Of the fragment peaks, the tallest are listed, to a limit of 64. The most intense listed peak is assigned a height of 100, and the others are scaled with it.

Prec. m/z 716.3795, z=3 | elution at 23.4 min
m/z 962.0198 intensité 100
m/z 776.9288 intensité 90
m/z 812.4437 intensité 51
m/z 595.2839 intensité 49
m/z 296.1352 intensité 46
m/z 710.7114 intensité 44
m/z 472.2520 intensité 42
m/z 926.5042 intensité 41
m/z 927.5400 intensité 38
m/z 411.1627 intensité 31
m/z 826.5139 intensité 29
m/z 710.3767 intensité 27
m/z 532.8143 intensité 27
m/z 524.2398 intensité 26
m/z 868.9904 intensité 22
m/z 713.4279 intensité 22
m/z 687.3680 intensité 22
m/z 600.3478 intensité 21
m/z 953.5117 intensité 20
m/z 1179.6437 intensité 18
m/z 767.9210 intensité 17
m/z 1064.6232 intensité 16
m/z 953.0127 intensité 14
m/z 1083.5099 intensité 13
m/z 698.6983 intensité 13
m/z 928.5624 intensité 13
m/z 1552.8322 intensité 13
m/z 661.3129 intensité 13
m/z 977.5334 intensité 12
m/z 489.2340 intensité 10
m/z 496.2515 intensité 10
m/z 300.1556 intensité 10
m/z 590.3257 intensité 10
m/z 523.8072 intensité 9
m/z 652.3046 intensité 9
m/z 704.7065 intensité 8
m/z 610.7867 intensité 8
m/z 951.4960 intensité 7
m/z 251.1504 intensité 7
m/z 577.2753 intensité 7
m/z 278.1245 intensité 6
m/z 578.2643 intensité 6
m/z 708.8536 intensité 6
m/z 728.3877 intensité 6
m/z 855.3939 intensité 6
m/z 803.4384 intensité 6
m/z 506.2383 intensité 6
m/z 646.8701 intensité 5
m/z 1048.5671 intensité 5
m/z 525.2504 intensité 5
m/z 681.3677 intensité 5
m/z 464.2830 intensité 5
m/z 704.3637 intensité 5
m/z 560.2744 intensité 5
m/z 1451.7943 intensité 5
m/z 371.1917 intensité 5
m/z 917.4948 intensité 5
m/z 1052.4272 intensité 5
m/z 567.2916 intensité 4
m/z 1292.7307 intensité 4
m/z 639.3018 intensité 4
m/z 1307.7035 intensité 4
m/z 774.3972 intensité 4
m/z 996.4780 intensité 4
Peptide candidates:
  SHADLAPYIDHTLLKPEAR (prob. 99%)
Modifications: none
Chemical formula: C96H151N27O29
Calculated mass: 2146.1171 Da
Precursor mass error: -0.2 ppm
Explained intensity: 86%
Bond coverage: 15 of 18
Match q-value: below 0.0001
Protein: Deoxyribose-phosphate aldolase (deoC, Q1D0G6)
Position in protein: 6-24
Taxon: Myxococcus xanthus
Residues the ladder does not order: P7-Y8, P16-E17, A18-R19
Interpreted peaks:
ion	m/z
b3-18	278.1245
b3	296.1352
internal ADL	300.1556
internal ADLA	371.1917
b4	411.1627
y8^2	464.2830
y4	472.2520
internal PYID	489.2340
a5	496.2515
b5-18	506.2383
y9-18^2	523.8072
b5	524.2398
y9^2	532.8143
a6	567.2916
b6-18	577.2753
y10^2	590.3257
b6	595.2839
y5	600.3478
b11^2	610.7867
y11^2	646.8701
b12-18^2	652.3046
b12^2	661.3129
y18^3	687.3680
b13-18^2	708.8536
prec-18^3	710.3767
prec-17^3	710.7114
y6	713.4279
y13-18^2	767.9210
b14^2	774.3972
y13^2	776.9288
y14-18^2	803.4384
y14^2	812.4437
y7	826.5139
b8	855.3939
y15^2	868.9904
y16-18^2	917.4948
y16^2	926.5042
b17^2	951.4960
y17-18^2	953.0127
y17-17^2	953.5117
y17^2	962.0198
y9	1064.6232
b10	1083.5099
y10	1179.6437
y11	1292.7307
y13	1552.8322

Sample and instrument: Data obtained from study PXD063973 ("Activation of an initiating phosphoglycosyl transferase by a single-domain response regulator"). The origin of the sample is Myxococcus xanthus DK 1622. The sample: strain: DK1622 background; material: cells. Protein cleavage by trypsin. MS instrument: Orbitrap Exploris 480 | fragmentation: HCD.